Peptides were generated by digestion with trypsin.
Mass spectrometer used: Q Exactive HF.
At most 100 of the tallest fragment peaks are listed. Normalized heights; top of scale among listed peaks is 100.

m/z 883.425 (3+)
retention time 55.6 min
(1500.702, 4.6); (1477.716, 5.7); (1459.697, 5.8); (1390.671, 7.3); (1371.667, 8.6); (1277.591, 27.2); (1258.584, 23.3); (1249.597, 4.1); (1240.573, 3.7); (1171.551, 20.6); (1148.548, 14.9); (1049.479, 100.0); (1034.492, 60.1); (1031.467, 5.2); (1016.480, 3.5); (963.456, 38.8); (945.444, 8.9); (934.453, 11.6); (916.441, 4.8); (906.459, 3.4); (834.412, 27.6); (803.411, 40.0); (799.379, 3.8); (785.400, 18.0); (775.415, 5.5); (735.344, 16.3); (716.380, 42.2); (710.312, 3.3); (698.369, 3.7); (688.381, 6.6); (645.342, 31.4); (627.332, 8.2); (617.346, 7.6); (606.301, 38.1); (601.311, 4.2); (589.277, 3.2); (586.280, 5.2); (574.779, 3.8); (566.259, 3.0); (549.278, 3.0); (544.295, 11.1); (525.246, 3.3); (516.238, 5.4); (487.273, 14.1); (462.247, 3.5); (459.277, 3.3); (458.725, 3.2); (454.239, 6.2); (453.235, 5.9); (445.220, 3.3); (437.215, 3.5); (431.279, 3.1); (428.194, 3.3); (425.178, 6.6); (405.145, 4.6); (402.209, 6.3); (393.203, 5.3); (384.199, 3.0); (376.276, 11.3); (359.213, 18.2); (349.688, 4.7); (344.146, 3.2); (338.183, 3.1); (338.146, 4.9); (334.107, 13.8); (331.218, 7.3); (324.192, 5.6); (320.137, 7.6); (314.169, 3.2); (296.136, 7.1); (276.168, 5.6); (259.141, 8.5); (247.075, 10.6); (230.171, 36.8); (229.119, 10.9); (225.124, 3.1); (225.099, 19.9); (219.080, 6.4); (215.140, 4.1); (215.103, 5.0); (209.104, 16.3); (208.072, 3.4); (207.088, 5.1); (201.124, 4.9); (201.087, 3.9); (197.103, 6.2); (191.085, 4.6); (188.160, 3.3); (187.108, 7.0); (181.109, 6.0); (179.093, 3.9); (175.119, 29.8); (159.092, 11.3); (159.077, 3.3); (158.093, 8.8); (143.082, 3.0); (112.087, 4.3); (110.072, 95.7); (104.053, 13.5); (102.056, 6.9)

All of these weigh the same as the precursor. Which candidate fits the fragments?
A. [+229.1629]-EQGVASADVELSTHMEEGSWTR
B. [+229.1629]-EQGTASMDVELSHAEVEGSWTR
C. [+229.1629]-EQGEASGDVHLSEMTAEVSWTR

B
Tally of matched b and y ions: 9 for A, 26 for B and 7 for C.

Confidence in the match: 99%
Explained peaks: 1049.479 -> b8, 110.072 -> H immonium, 1034.492 -> y9, 716.380 -> b5, 803.411 -> b6, 963.456 -> y8, 606.301 -> y5, 230.171 -> cleaved tag, 645.342 -> b4, 175.119 -> y1, 834.412 -> y7, 1277.591 -> b10, 1258.584 -> y11, 1171.551 -> y10, 225.099 -> SH internal, 359.213 -> b1, 785.400 -> b6-H2O, 735.344 -> y6, 209.104 -> HA internal, 1148.548 -> b9, 487.273 -> b2, 334.107 -> SMD internal, 104.053 -> M immonium, 934.453 -> b7, 159.092 -> W immonium, 544.295 -> b3, 229.119 -> VE internal, 247.075 -> MD internal, 945.444 -> y8-H2O, 158.093 -> y1-NH3, 1371.667 -> y12, 259.141 -> y2-NH3, 627.332 -> b4-H2O, 320.137 -> HAE-H2O internal, 617.346 -> a4, 331.218 -> a1, 1390.671 -> b11, 296.136 -> SHA internal, 187.108 -> DV-CO internal, 102.056 -> E immonium, 425.178 -> SHAE internal, 688.381 -> a5, 219.080 -> SM internal, 197.103 -> SH-CO internal, 181.109 -> HA-CO internal, 1459.697 -> b12-H2O, 1477.716 -> b12, 276.168 -> y2, 775.415 -> a6, 586.280 -> y10++, 1031.467 -> b8-H2O, 207.088 -> SH-H2O internal, 215.103 -> DV internal, 201.124 -> LS internal, 338.146 -> HAE internal, 916.441 -> b7-H2O, 191.085 -> SM-CO internal, 405.145 -> ASMD internal, 1500.702 -> y13, 112.087 -> R-NH3 immonium, 1249.597 -> a10, 201.087 -> AE internal, 799.379 -> b13-NH3++, 698.369 -> b5-H2O, 1240.573 -> y11-H2O, 462.247 -> y3, 1016.480 -> y9-H2O, 437.215 -> HAEV internal, 906.459 -> a7, 459.277 -> a2, 159.077 -> GT internal, 445.220 -> y3-NH3, 344.146 -> DVE internal, 589.277 -> y5-NH3, 338.183 -> LSH internal, 549.278 -> y4